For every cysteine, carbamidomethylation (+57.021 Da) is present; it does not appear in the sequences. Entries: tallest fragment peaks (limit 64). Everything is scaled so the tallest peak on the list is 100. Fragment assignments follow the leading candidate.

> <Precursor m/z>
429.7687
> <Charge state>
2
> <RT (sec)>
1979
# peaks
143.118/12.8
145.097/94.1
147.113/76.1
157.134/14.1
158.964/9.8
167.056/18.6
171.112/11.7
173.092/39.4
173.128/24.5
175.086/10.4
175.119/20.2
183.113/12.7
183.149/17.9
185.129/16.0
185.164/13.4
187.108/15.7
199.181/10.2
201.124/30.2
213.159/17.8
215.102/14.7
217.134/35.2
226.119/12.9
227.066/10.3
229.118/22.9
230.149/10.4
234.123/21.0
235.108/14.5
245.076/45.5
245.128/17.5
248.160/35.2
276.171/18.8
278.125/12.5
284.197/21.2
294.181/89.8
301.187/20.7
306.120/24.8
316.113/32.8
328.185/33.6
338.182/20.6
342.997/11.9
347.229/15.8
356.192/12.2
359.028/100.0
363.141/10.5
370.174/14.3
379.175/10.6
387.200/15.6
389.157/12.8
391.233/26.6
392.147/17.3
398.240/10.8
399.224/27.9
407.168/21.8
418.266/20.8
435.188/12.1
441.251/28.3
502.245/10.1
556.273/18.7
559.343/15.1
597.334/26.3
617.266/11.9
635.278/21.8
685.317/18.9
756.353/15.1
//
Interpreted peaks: {"147.113": "y1 +K", "248.160": "y2 +T", "347.229": "y3 +V", "418.266": "y4 +A", "229.118": "b2 +ID", "328.185": "b3 +V", "230.149": "y2-H2O", "201.124": "a2"}
Ranking: {"IDVIAVTK": 0.99}
Modifications: none; Molecular formula: C39H71N9O12; Monoisotopic mass: 857.5222 Da; Explained intensity: 16%; Backbone bonds with an ion: 6 of 7; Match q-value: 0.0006; From protein: Large ribosomal subunit protein uL3 (MMYC01_200726, A0A175WGT8); Residues: 216-223; Taxon: Madurella mycetomatis; Measured neutral mass: 857.523 Da; Cleavage: one end was not made by the enzyme; Order not fixed by the main ion series: I1-D2

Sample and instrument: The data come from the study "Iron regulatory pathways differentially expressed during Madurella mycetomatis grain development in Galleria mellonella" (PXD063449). Derived from Madurella mycetomatis. Experimental condition: strain: MM55; material: mycelia; treatment: iron limitation; time: 7 days; medium: iron-deplete yeast nitrogen base with glucose and glutamine, pH 6.5; extract: SDS lysate, FASP tryptic digest. The peptides result from digestion with trypsin. Precursors were fragmented using HCD; instrument: Q Exactive.